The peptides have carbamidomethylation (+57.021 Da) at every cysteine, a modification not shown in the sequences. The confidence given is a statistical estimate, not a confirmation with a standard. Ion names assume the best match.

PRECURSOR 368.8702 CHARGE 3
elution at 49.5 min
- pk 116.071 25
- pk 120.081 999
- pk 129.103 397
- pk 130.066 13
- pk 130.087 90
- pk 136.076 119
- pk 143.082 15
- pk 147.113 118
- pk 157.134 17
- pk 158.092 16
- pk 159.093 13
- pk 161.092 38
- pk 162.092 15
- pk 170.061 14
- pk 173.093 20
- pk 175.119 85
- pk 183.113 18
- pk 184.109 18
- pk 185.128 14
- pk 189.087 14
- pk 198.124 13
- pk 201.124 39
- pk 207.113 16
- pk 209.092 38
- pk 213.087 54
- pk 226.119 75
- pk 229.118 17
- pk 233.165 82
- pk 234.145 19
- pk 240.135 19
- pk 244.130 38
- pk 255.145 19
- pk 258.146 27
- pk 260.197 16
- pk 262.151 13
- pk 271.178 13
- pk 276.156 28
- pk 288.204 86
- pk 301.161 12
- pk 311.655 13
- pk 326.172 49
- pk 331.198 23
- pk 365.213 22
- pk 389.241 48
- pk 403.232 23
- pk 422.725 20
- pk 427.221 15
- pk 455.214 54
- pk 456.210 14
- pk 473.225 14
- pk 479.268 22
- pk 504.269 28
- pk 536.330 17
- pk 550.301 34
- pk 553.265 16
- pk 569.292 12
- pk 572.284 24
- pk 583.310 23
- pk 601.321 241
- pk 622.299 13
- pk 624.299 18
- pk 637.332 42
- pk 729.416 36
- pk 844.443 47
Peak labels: y1 +K = 147.113, y2 +E = 276.156, y3 +L = 389.241, y4 +D = 504.269, y5 +P = 601.321, y5++ = 301.161, y6 +K = 729.416, y6++ = 365.213, y7 +D = 844.443, y7++ = 422.725, y8++ +L = 479.268, y1-H2O = 129.103, y1-NH3 = 130.087, y2-H2O = 258.146, y5-H2O = 583.310, b4-NH3++ = 244.130, a2 = 233.165, LD-CO internal = 201.124, PD internal = 213.087, LD internal = 229.118, PDL internal = 326.172, PDLE internal = 455.214, DKPD internal = 456.210, imm. F = 120.081
Top candidate: FLDKPDLEK
P(correct): 0.99
Modifications: none
Molecular formula: C51H81N11O16
Theoretical neutral mass: 1103.5863 Da
Precursor mass error: +2.3 ppm
Share of listed intensity explained: 71%
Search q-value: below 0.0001
Measured neutral mass: 1103.589 Da
Order taken from the database: none

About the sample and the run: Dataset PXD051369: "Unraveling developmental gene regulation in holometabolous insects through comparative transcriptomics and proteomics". organism=Bombyx mori. Sample details: material: whole animal; time: pupa, day 3 post-pupation; stage: pupa. The digestion used trypsin. Fragmentation was carried out by HCD, with Orbitrap Exploris 480 as the instrument.